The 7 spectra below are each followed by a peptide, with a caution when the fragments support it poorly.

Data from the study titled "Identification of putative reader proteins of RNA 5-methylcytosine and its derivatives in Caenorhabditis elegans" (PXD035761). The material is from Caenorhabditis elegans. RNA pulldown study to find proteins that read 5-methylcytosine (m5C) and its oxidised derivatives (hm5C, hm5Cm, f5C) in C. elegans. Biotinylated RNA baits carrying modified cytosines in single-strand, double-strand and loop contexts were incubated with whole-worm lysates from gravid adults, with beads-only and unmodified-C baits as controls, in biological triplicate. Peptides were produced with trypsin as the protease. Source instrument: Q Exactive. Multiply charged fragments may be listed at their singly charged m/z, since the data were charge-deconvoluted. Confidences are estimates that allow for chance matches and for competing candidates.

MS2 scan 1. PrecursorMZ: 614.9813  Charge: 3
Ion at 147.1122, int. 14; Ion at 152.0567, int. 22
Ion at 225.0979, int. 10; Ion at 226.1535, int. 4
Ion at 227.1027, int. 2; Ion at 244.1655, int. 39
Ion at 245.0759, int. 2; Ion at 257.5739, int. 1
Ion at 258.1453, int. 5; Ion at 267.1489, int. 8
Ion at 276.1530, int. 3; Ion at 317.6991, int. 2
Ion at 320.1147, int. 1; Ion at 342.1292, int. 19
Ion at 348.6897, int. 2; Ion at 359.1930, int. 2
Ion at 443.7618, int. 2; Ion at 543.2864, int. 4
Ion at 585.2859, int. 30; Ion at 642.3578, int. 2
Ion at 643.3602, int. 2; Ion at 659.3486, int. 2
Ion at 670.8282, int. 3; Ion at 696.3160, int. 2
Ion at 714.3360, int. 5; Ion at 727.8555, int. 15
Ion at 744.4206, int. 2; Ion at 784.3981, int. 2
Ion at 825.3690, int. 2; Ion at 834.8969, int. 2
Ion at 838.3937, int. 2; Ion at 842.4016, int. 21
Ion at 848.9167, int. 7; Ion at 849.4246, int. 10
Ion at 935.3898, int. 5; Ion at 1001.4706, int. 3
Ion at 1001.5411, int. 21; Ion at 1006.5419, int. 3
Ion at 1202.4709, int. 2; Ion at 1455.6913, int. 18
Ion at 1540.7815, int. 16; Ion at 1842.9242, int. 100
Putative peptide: REQAEIN(deam)DRLNNLEK (confidence 0.85); alternatively anything else (confidence 0.15)
Modifications: deamidation on N7
Calculated monoisotopic mass: 1841.9232 Da
Organism: Caenorhabditis elegans
Peak identities: y1 = 147.11, y2-H2O = 258.15, y2 = 276.15, y7 2+ = 443.76, b11 2+ = 670.83, b12 2+ = 727.86, b13 2+ = 784.40, b7-NH3 = 825.37, b7 = 842.40, b14 2+ = 848.92, b14 2+ M+1 = 849.42, y8 = 1001.54, y13-NH3 = 1540.78, parent = 1842.92

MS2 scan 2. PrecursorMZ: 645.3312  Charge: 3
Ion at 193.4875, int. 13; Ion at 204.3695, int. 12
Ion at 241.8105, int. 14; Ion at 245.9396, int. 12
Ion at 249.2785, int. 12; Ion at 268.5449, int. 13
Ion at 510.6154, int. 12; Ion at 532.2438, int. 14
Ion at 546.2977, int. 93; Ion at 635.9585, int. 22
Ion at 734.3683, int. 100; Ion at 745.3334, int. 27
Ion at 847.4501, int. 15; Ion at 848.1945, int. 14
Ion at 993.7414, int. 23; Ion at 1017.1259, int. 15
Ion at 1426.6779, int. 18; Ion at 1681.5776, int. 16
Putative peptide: ESQISAEIDLLSTGNVEK picked at isotope +1 (confidence 0.60); alternatively anything else (confidence 0.40)
Peak identities: y5 = 546.30, y7 = 734.37, b7 = 745.33, y8 = 847.45, b14-H2O = 1426.68

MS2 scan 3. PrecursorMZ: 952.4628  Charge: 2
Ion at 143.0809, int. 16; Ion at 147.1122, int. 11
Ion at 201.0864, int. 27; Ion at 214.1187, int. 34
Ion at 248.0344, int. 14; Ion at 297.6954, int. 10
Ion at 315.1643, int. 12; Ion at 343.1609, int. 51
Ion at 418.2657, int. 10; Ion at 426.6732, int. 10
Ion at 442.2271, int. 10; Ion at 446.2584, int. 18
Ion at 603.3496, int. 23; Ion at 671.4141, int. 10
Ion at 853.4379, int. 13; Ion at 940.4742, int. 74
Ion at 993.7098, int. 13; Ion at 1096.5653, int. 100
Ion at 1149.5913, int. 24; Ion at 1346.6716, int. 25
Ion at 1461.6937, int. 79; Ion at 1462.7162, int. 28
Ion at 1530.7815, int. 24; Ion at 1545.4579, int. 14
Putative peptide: AAAEVDSYGVSSYNASIAK picked at isotope +1 (confidence 0.99)
Modifications: none
Calculated monoisotopic mass: 1901.9007 Da
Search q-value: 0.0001
Organism: Caenorhabditis elegans
Peak identities: b2 = 143.08, y1 = 147.11, AE internal = 201.09, b3 = 214.12, a4 = 315.16, b4 = 343.16, y4 = 418.27, b5 = 442.23, y6 = 603.35, y8 = 853.44, y9 = 940.47, y11 = 1096.57, y13 = 1346.67, y14 = 1461.69

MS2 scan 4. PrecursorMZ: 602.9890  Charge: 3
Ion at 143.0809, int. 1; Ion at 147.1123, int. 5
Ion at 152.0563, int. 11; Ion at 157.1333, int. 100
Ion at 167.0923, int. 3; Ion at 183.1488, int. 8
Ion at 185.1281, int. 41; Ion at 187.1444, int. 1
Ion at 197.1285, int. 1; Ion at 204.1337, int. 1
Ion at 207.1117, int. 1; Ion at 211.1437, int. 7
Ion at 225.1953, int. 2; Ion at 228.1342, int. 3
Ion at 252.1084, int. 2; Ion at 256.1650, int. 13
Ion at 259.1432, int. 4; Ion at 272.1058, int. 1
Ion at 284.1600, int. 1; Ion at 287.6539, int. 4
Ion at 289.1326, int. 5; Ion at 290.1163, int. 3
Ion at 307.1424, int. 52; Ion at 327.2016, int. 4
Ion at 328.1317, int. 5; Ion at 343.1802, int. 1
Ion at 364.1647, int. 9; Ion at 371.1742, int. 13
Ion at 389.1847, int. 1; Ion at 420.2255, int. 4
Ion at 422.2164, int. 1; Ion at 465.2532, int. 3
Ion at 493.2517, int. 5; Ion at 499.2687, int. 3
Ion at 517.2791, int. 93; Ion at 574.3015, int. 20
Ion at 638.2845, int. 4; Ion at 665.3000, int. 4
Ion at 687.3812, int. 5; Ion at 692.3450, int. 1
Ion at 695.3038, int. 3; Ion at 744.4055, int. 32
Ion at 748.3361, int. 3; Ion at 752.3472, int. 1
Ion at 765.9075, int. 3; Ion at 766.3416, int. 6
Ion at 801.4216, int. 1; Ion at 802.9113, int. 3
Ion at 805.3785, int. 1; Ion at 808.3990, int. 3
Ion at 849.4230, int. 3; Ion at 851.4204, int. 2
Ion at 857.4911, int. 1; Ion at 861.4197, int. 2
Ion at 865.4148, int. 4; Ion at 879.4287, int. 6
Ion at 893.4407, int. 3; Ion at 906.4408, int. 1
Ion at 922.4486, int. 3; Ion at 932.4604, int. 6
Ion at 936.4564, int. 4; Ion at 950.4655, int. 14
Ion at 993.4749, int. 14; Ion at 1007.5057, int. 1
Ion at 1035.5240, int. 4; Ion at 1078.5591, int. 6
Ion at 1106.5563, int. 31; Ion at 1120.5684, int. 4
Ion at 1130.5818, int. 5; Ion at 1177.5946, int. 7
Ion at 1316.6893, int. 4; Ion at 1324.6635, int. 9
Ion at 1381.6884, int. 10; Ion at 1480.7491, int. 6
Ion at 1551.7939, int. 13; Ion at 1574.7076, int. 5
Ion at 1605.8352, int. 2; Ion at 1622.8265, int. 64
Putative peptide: AIAAVGH(cam)GDTIGGIPIC(cam)K (confidence 0.70); alternatively anything else (confidence 0.30)
Peak identities: AA internal = 143.08, y1 = 147.11, a2 = 157.13, IP-CO internal = 183.15, b2 = 185.13, IP internal = 211.14, AVG internal = 228.13, GH(cam) internal = 252.11, b3 = 256.17, y4 2+ = 259.14, y2-H2O = 289.13, y2-NH3 = 290.12, y2 = 307.14, b4 = 327.20, PIC(cam) internal = 371.17, y3 = 420.23, AVGH(cam) internal = 422.22, y4-H2O = 499.27, y4 = 517.28, y6 = 687.38, y7 = 744.41, y16-H2O 2+ = 802.91, b9 = 849.42, y8 = 857.49, b10-H2O = 932.46, b10 = 950.47, b12 = 1120.57, y11 = 1130.58, b13 = 1177.59, y12 = 1324.66, y13 = 1381.69, y14 = 1480.75, y15 = 1551.79, y16 = 1622.83

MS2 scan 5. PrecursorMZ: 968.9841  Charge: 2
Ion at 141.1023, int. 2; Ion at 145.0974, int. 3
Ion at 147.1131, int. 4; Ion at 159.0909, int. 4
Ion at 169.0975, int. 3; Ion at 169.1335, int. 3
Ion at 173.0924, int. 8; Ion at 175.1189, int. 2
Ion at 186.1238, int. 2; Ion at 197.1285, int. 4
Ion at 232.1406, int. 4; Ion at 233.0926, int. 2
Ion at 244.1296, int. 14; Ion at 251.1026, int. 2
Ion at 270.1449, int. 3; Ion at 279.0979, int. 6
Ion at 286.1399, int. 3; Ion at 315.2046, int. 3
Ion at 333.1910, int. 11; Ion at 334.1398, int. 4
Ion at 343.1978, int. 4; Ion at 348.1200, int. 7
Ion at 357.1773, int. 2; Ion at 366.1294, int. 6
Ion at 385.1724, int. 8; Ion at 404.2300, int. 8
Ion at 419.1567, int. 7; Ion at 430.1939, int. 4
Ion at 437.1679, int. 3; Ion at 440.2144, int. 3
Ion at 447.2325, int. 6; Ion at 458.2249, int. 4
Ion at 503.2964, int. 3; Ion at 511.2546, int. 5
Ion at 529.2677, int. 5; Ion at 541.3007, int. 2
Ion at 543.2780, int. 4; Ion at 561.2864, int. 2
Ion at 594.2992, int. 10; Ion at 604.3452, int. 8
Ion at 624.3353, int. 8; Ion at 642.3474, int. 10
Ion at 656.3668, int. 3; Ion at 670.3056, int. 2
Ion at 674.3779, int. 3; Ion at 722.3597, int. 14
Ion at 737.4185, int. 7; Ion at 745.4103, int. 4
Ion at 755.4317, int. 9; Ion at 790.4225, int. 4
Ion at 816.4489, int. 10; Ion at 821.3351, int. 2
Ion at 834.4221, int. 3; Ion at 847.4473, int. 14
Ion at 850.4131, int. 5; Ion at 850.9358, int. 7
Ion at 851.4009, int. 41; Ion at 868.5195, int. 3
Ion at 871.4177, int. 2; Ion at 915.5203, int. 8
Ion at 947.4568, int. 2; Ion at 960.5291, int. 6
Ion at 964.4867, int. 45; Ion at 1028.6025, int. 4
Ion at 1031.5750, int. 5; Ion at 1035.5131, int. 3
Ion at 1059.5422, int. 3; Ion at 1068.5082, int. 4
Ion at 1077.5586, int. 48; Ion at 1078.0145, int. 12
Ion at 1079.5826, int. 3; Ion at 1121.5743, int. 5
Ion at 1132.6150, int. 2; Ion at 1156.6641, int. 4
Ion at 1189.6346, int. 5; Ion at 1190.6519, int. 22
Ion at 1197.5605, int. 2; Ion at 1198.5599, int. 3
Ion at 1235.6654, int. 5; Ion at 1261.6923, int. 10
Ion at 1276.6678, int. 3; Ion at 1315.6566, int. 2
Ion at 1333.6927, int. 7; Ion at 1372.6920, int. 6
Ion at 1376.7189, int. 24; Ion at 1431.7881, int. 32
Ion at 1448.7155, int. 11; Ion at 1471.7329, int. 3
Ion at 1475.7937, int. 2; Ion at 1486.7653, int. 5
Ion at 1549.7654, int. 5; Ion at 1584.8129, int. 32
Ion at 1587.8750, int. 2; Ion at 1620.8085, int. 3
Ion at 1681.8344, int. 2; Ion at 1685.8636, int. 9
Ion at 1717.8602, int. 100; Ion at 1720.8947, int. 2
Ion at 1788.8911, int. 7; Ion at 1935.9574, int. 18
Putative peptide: YSTPDSEQLVAALDAVEK picked at isotope +1 (confidence 0.90)
Modifications: none
Calculated monoisotopic mass: 1934.9473 Da
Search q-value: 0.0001
Organism: Caenorhabditis elegans
Peak identities: y1 = 147.11, b2-H2O = 233.09, b2 = 251.10, b3-H2O = 334.14, y5-H2O = 543.28, y5 = 561.29, y6-H2O = 656.37, y6 = 674.38, y7 = 745.41, y8 = 816.45, y16-H2O 2+ = 834.42, y9 = 915.52, y10 = 1028.60, y11 = 1156.66, y15 = 1584.81, y16 = 1685.86, parent = 1935.96

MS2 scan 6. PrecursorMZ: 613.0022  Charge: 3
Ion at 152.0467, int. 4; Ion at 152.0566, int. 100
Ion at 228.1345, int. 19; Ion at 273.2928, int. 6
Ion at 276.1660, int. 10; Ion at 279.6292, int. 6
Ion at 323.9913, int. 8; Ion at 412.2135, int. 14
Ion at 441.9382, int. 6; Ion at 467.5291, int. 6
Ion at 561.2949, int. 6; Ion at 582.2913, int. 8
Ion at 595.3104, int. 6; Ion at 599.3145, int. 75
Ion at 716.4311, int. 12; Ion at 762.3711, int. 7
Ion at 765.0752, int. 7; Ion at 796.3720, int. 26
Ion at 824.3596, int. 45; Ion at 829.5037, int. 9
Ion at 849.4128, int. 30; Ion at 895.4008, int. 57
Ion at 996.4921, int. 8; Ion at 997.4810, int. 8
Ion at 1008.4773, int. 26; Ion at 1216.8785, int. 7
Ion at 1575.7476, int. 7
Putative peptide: N(deam)GQTREHALLAQTLGVK (confidence 0.75); alternatively anything else (confidence 0.25)
Peak identities: b10 2+ = 561.29, y7 = 716.43, a7 = 796.37, b7 = 824.36, y8 = 829.50, b8 = 895.40, b9 = 1008.48

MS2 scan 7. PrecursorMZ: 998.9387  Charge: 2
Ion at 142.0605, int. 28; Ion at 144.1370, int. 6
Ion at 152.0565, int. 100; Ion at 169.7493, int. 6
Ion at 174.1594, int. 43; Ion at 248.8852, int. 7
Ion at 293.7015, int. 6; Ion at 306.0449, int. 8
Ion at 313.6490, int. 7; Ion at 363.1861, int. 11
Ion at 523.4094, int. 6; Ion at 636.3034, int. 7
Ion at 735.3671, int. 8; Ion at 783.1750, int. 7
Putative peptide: GTAGEDMGDGQELVC(cam)IDTK picked at isotope +1 (confidence 0.60); alternatively anything else (confidence 0.40)
Peak identities: y3 = 363.19, y5 = 636.30, y6 = 735.37